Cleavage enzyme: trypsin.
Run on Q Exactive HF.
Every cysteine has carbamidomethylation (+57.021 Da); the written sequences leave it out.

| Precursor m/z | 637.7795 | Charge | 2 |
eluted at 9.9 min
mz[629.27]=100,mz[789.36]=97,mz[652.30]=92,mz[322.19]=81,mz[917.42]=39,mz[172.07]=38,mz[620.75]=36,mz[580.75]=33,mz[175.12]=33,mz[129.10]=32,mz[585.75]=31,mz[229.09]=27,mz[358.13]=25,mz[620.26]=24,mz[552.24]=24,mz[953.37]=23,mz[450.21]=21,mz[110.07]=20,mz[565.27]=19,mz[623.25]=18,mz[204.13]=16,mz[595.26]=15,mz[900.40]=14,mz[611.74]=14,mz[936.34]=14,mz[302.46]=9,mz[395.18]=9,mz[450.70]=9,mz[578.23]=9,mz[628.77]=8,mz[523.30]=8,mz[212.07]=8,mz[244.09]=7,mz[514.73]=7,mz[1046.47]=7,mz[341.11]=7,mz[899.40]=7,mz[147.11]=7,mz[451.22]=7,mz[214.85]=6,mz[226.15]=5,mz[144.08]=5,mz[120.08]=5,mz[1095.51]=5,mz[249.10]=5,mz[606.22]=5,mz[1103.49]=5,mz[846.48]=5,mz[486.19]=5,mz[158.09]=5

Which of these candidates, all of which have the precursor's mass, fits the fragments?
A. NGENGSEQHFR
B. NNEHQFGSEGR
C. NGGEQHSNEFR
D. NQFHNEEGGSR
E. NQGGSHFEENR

Selected: C, NGGEQHSNEFR.

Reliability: 0.99
Peak labels: 110.07 (imm. H), 120.08 (imm. F), 144.08 (a2), 158.09 (y1-NH3), 172.07 (b2), 175.12 (y1), 212.07 (b3-NH3), 229.09 (b3), 244.09 (internal-NE), 322.19 (y2), 341.11 (b4-NH3), 358.13 (b4), 395.18 (y6^2), 450.21 (y7-H2O^2), 450.70 (y7-NH3^2), 451.22 (y3), 486.19 (b5), 514.73 (y8-H2O^2), 552.24 (y9^2), 565.27 (y4), 580.75 (y10^2), 595.26 (a6), 606.22 (b6-NH3), 623.25 (b6), 628.77 (precursor-H2O^2), 629.27 (precursor-NH3^2), 652.30 (y5), 789.36 (y6), 899.40 (y7-H2O), 900.40 (y7-NH3), 917.42 (y7), 936.34 (b9-NH3), 953.37 (b9), 1046.47 (y8), 1103.49 (y9)